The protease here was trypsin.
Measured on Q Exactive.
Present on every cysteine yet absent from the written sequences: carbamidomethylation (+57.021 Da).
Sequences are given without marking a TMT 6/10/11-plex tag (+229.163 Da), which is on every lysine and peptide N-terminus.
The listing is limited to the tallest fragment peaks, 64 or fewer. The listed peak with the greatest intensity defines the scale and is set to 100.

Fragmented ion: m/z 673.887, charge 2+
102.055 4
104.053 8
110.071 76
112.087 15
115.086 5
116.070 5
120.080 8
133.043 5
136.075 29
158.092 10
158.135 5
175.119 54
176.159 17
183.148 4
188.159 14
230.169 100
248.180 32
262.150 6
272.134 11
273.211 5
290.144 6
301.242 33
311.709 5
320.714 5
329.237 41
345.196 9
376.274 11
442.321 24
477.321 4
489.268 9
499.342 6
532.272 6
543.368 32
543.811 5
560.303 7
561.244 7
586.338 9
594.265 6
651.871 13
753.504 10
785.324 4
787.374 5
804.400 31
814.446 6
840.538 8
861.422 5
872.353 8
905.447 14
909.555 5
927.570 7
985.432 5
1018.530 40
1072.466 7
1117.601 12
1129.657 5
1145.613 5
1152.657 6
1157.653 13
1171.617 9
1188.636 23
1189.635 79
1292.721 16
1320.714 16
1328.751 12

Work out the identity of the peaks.
104.05 [Imm-M], 112.09 [Imm-R-NH3], 158.09 [y1-NH3], 175.12 [y1], 230.17 [intact tag], 272.13 [y2-NH3], 301.24 [a1], 329.24 [b1], 442.32 [b2], 543.37 [b3], 594.27 [y5], 753.50 [b5], 787.37 [y7-NH3], 804.40 [y7], 840.54 [b6], 905.45 [y8], 909.56 [b7-H2O], 927.57 [b7], 1018.53 [y9]

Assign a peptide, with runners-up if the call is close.
VLTPISSMNR
Match confidence: near certain

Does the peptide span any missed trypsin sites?
Missed cleavages: none.

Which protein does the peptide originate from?
PDZ domain-containing protein (NEMVEDRAFT_v1g241996, A7S0J0), residues 193 to 202.

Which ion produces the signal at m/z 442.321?
m/z: 442.321 | Ion: b2 | Description: the first 2 residues (VL), charge 1+

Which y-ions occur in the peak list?
y1, y5, y7, y8 and y9.